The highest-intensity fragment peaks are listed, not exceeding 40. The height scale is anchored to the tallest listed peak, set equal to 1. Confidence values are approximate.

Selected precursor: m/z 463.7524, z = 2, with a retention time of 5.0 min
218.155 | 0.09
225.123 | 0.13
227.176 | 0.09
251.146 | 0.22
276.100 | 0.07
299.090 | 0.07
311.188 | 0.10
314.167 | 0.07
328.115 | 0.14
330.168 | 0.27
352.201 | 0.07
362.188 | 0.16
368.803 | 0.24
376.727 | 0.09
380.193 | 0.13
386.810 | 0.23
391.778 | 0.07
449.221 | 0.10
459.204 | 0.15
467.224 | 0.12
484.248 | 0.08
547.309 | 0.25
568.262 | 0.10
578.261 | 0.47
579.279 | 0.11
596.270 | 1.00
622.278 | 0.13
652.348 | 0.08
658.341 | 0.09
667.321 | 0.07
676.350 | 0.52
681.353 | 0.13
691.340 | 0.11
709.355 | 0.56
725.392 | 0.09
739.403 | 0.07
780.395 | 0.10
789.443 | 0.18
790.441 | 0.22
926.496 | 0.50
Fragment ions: 547.309 is y(5), 676.350 is y(6), 789.443 is y(7), 251.146 is b(2), 380.193 is b(3), 467.224 is b(4), 596.270 is b(5), 709.355 is b(6), 780.395 is b(7), 658.341 is y(6)-H2O, 330.168 is y(6)-NH3²⁺, 362.188 is b(3)-H2O, 449.221 is b(4)-H2O, 578.261 is b(5)-H2O, 691.340 is b(6)-H2O, 352.201 is a(3), 681.353 is a(6), 926.496 is precursor
Peptide call: HIESELAK, high, 98%
PTMs: none; Molecular formula: C40H67N11O14; Calculated mass: 925.4869 Da; Intensity explained: 66%; Precursor neutral mass: 925.490 Da

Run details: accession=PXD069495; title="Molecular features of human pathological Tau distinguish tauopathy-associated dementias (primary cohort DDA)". Sampled organism(s): Homo sapiens. Experimental condition: material: cerebral cortex; clinical group: chronic traumatic encephalopathy; extract: sarkosyl-insoluble fraction. Proteins were proteolysed with trypsin. Measured on timsTOF Pro.